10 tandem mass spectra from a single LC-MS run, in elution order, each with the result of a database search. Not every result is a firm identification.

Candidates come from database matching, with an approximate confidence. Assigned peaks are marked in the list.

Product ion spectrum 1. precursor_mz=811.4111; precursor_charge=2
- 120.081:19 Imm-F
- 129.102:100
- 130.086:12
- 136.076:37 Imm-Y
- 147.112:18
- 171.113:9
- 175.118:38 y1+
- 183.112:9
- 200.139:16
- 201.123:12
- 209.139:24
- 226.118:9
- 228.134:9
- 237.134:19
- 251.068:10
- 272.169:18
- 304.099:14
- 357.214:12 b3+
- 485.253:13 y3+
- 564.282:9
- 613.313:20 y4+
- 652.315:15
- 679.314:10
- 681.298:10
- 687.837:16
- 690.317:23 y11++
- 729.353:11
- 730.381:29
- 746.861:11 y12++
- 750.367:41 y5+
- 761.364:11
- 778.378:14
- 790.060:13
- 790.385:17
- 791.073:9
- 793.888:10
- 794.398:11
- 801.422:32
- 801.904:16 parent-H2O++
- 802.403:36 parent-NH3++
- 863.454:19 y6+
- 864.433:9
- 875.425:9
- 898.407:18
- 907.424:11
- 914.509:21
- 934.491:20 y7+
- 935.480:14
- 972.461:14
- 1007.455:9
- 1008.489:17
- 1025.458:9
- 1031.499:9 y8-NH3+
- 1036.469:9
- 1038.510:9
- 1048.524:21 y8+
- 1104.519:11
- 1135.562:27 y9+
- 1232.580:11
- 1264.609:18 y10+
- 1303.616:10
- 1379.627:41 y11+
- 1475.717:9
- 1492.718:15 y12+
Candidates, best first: {"KLDESNALHQFYR with an M+1 precursor": "99%"}
Theoretical neutral mass: 1619.8056 Da; Cleavages seen: 11 of 12

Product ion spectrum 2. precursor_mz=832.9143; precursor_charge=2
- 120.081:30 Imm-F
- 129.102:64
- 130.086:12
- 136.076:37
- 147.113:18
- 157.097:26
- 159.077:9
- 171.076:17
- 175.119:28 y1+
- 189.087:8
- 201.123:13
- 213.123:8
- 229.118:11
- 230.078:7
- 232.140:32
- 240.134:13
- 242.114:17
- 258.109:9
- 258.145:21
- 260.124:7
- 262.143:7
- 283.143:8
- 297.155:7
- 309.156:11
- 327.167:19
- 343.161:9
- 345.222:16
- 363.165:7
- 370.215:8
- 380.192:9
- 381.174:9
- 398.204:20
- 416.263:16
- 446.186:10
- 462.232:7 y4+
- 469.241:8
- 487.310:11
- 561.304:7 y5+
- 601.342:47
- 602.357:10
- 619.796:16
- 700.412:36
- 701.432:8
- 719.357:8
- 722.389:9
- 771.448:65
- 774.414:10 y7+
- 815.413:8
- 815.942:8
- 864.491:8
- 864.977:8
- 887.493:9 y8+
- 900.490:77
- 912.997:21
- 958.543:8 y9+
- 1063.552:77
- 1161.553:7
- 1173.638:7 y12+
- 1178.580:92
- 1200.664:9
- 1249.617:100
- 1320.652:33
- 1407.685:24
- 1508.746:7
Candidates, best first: {"FGNNGGSAALNVVAESR with an M+2 precursor": "55%", "FGNN[Deamidated]GGSAALNVVAESR with an M+1 precursor": "20%"}

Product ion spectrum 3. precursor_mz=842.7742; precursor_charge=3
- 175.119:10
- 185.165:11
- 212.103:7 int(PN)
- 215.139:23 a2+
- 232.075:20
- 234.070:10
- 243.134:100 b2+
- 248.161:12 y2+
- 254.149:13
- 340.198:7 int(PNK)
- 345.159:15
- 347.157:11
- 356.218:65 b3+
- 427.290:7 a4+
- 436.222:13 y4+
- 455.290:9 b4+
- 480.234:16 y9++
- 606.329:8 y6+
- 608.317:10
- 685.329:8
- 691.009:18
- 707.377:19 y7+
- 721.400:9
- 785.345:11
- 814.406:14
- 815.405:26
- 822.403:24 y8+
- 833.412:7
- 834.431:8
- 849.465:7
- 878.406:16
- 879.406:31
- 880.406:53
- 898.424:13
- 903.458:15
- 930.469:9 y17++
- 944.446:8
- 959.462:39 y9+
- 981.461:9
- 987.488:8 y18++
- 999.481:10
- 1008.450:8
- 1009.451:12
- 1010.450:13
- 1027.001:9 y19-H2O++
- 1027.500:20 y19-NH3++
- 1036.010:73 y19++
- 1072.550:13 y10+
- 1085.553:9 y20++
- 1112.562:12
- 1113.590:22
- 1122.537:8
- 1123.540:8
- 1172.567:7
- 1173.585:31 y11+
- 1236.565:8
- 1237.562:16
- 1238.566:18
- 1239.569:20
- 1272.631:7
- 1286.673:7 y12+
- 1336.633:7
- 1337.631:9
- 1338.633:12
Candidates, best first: {"IEIVPNKDDNTLTIHDTGIGMTK with an M+1 precursor": "99%"}
Theoretical neutral mass: 2524.2843 Da; Cleavages seen: 14 of 22

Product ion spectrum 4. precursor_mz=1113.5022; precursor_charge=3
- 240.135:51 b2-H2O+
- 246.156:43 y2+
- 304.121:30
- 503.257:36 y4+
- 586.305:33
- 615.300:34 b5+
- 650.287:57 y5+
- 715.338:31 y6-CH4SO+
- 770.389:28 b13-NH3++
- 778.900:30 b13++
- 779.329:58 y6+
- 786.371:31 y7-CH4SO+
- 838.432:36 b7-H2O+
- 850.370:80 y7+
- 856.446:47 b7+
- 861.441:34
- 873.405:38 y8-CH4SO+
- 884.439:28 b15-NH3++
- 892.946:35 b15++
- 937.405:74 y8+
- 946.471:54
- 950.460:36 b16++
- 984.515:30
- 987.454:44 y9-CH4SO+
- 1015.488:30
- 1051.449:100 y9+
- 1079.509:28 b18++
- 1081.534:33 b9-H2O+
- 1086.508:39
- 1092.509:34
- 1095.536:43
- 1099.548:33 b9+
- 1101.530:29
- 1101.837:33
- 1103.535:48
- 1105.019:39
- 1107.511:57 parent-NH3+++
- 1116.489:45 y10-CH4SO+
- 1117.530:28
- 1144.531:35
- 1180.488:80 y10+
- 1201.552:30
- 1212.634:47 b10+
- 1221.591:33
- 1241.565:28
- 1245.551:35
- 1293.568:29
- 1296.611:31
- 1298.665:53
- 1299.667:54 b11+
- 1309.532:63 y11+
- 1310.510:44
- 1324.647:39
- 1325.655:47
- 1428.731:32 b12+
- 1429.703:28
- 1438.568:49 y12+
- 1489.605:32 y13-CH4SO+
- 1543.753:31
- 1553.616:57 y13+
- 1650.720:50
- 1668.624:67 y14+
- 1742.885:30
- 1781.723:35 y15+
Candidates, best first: {"EKLEDQIKDLSEQLDDEEENSAEM[Oxidation]QEAR with an M+1 precursor": "99%"}
Theoretical neutral mass: 3336.4787 Da; Cleavages seen: 19 of 27; Source protein: Myosin motor domain-containing protein (pdam_00004233, A0A3M6UH47)

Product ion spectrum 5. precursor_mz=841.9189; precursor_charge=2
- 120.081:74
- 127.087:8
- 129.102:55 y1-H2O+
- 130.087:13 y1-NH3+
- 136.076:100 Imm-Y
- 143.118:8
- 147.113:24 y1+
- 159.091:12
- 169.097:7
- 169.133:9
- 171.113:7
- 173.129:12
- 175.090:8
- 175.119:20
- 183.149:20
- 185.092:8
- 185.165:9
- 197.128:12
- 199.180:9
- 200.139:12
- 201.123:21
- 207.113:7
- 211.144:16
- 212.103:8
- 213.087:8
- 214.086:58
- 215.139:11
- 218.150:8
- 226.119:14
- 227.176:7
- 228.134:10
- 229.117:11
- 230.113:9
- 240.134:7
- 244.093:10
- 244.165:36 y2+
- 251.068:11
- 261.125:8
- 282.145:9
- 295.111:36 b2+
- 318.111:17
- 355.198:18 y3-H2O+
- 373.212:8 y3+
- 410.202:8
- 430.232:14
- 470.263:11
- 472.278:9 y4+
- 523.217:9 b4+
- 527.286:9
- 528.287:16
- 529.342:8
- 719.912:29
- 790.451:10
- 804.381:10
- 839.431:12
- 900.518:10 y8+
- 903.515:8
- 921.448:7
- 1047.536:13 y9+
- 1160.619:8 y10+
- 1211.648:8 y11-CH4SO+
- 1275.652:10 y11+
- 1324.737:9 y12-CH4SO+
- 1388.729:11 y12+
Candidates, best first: {"YMIDLM[Oxidation]SDIIVEPK": "99%"}
Theoretical neutral mass: 1681.8307 Da; Cleavages seen: 9 of 13; Source protein: Choloylglycine hydrolase/NAAA C-terminal domain-containing protein (PMEA_00025239, A0AAU9XLN9)

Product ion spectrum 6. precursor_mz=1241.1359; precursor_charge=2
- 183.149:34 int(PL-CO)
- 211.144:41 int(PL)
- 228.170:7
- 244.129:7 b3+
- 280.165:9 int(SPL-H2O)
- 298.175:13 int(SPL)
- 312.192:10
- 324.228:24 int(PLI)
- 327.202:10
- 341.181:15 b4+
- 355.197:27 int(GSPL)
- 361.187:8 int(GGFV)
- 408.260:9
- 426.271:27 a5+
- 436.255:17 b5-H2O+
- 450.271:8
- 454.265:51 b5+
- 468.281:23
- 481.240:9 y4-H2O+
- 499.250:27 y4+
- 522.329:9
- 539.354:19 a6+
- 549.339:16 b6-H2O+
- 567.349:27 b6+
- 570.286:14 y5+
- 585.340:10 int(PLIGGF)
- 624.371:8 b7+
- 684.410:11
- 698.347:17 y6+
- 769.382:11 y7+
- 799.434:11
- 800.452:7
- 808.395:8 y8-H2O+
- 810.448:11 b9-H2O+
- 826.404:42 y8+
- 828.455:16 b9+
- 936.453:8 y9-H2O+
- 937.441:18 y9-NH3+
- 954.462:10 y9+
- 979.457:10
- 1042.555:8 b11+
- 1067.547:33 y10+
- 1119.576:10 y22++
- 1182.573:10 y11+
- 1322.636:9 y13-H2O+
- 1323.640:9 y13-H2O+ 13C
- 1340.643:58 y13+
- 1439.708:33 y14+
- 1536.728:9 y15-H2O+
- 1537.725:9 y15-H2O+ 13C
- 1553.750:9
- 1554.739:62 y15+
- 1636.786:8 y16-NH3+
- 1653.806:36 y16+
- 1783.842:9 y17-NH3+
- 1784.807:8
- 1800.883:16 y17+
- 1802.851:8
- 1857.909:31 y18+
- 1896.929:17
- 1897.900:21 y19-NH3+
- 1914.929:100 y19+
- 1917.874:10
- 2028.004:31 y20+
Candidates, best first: {"VGSPLIGGFVDVTGDLQGAQAHTEL": "75%"}

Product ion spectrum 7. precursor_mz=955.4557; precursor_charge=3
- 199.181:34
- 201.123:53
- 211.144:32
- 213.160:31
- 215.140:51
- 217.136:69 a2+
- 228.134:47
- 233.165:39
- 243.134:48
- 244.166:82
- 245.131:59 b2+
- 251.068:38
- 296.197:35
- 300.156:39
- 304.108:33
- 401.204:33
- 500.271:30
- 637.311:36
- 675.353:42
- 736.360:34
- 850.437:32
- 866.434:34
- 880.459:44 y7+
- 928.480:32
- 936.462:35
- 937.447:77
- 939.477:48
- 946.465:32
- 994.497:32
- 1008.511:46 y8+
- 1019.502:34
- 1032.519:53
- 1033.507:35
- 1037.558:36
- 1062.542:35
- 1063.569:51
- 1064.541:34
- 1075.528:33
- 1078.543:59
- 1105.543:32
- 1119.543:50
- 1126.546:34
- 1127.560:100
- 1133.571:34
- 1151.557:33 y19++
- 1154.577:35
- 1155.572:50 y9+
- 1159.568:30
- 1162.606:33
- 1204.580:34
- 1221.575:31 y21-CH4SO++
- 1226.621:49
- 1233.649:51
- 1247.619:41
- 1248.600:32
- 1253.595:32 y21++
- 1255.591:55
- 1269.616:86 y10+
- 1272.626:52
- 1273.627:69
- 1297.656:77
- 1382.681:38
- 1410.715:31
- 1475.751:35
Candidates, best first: {"LMIGM[Oxidation]FDRDNNGTINFQEFASLWK with an M+1 precursor": "75%"}

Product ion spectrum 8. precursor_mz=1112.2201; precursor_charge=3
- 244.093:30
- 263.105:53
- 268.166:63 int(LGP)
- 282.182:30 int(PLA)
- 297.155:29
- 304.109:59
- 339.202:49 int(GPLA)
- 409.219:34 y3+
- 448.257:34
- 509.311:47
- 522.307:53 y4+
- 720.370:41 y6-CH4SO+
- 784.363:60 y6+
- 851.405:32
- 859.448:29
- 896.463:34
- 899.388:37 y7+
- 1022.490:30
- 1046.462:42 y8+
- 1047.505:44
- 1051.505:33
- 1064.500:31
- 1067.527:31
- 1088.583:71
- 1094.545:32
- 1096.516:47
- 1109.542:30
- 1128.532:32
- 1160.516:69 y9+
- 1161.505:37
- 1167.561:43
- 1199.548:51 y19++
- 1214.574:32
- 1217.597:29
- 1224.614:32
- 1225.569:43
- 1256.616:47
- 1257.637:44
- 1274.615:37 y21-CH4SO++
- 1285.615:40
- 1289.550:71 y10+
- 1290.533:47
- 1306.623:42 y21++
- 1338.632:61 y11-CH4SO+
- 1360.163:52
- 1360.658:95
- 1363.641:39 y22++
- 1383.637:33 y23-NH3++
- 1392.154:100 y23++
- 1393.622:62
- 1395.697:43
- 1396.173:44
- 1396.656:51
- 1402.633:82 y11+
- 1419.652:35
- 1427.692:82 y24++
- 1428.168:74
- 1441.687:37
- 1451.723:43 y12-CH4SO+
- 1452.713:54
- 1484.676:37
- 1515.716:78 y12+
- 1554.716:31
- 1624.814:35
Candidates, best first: {"VLGPLAGNTLFTEDDFKLLENFDM[Oxidation]DLYAR with an M+1 precursor": "99%"}
Theoretical neutral mass: 3332.6275 Da; Cleavages seen: 14 of 28

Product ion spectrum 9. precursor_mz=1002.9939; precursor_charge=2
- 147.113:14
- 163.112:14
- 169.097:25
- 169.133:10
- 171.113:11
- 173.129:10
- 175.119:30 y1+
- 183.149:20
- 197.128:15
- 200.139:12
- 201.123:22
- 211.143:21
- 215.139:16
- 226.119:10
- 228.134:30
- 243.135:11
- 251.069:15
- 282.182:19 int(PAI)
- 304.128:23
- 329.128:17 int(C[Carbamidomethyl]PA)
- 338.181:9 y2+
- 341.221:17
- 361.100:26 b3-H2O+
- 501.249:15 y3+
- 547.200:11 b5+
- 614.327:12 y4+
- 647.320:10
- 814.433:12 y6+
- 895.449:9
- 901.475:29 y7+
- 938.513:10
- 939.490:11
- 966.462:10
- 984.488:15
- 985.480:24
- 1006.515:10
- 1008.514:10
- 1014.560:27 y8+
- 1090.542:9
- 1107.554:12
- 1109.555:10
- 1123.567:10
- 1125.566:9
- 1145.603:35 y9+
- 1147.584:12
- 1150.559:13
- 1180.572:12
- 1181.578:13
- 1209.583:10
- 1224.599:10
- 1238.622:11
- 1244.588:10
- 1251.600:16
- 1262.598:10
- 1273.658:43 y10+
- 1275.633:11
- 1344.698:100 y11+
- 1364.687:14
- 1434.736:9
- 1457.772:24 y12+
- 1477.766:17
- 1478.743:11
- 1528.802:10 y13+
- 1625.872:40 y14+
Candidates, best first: {"MSC[Carbamidomethyl]PAIAQMLSTVLYYR with an M+1 precursor": "99%"}
Theoretical neutral mass: 2002.9679 Da; Cleavages seen: 13 of 16

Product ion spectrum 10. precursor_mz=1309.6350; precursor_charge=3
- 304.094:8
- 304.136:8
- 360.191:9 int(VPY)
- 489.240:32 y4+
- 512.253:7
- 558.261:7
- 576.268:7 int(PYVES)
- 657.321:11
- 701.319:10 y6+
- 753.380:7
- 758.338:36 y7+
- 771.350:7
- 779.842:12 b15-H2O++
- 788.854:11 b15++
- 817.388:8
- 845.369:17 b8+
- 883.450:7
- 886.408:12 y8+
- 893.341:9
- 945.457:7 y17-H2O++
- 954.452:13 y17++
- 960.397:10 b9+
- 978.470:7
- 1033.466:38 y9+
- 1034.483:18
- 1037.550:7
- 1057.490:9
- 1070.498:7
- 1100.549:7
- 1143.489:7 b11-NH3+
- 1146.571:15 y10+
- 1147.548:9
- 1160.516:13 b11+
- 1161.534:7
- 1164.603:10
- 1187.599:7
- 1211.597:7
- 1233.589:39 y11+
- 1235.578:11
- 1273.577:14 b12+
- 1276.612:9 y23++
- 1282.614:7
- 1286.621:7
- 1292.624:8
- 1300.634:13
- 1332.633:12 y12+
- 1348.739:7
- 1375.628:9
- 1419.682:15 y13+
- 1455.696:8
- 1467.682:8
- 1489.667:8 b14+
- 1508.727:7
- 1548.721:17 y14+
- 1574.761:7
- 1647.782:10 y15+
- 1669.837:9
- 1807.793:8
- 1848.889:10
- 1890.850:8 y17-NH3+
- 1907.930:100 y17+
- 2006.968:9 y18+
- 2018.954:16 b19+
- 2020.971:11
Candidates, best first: {"DESNKDGVDSILTDSMVLVPYVESVSIFQGPDGEQR with an M+1 precursor": "99%"}
Theoretical neutral mass: 3924.8575 Da; Cleavages seen: 20 of 35

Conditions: Sample origin: Pocillopora acuta. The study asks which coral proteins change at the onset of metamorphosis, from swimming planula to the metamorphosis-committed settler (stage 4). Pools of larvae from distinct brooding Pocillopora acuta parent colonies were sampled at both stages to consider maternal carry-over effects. Sample details: material: whole larvae (pool of 10); time: stage 4 settler. Proteolytic enzyme: trypsin. The mass spectrometer used was Q Exactive HF, with HCD as the fragmentation method.